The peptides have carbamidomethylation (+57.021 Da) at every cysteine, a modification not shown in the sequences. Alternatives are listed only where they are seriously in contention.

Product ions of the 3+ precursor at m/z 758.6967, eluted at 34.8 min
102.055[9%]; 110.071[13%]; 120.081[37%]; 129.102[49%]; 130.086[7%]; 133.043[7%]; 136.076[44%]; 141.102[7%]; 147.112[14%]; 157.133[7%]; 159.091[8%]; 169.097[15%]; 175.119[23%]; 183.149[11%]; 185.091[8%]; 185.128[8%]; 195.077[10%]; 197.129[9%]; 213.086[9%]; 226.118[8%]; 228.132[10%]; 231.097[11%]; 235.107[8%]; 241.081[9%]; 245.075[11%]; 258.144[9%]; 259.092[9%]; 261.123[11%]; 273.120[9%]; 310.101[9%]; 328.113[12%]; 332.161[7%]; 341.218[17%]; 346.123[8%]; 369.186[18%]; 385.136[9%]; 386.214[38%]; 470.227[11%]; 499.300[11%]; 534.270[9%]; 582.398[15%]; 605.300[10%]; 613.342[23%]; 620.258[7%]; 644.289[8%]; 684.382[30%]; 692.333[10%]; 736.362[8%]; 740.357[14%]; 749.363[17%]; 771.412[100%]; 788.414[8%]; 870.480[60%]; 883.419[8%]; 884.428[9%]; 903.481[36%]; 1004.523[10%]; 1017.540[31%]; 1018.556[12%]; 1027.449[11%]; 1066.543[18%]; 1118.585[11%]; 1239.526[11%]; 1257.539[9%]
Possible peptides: {"NGKAYASGYDETFVSANLPNR": 0.99}
Mods: none | Formula: C99H148N28O34 | Calculated mass: 2273.0713 Da | Bond coverage: 14 of 20 | Precursor neutral mass: 2273.068 Da | Residues whose order the peaks leave open: N1-Y5, Y9-D10, P19-N20
Annotation: 175.119: y1 | 386.214: y3 | 499.300: y4 | 613.342: y5 | 684.382: y6 | 771.412: y7 | 870.480: y8 | 1017.540: y9 | 1118.585: y10 | 534.270: b5 | 605.300: b6 | 692.333: b7 | 749.363: b8 | 1027.449: b10 | 1257.539: b12 | 369.186: y3-17 | 1239.526: b12-18 | 620.258: b12-18^2 | 213.086: internal ET-18 | 228.132: internal NL | 231.097: internal ET | 235.107: internal AY | 245.075: internal DE | 258.144: internal VSA | 273.120: internal SAN | 328.113: internal DET-18 | 346.123: internal DET | 102.055: imm E | 120.081: imm F | 136.076: imm Y

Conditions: Sample details: run type: standard. MS2 fragmentation method: HCD. Source: synthetic peptides.